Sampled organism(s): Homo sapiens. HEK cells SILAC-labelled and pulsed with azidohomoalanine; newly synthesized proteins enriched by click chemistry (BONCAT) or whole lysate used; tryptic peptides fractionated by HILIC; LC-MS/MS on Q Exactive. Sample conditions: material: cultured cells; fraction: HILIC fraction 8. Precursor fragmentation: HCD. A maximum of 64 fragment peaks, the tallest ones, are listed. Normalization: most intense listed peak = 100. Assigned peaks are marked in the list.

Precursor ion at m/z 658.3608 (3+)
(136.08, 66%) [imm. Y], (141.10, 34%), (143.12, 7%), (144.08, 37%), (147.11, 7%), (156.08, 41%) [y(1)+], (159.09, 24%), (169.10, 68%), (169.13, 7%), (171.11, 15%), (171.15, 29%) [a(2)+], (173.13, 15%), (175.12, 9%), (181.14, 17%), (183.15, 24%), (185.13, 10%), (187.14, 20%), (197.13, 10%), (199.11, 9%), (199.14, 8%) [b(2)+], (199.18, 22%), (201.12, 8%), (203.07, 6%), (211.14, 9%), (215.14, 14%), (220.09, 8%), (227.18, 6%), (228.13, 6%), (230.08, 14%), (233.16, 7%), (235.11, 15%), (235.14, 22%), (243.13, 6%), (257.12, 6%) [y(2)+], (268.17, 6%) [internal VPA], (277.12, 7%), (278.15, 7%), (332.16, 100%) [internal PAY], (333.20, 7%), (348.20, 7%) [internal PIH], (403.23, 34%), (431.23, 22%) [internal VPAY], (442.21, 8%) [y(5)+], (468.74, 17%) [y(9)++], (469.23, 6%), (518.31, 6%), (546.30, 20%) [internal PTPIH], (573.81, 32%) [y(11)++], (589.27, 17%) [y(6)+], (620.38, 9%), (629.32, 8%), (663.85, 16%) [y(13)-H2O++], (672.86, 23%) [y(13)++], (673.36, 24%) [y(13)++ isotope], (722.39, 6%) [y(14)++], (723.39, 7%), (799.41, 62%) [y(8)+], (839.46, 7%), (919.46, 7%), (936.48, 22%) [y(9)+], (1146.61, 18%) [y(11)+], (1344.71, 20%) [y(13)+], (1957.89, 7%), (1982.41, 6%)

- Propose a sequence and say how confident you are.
  VVPAYVPTPIHPIFGGATH
Certainty: 99%

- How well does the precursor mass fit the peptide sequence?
  We calculate m/z 658.3596, so the error is +1.8 ppm.

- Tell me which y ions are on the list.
  y1, y2, y5, y6, y8, y9, y11, y13 and y14.